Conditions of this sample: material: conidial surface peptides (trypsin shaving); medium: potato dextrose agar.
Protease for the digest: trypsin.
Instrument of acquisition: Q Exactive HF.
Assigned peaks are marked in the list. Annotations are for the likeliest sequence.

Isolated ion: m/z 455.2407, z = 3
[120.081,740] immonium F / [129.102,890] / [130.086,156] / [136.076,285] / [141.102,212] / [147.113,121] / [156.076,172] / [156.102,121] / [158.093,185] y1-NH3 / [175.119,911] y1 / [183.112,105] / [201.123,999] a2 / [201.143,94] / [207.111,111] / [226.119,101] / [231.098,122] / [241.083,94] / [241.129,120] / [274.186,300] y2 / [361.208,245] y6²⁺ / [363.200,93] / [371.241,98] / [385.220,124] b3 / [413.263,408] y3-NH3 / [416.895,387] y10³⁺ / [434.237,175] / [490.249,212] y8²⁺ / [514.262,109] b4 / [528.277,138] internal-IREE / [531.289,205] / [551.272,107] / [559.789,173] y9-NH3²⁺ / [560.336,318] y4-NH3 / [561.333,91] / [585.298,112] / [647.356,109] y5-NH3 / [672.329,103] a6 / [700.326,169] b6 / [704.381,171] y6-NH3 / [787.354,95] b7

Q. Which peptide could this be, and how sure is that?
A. DIREEGSFRVR - very strong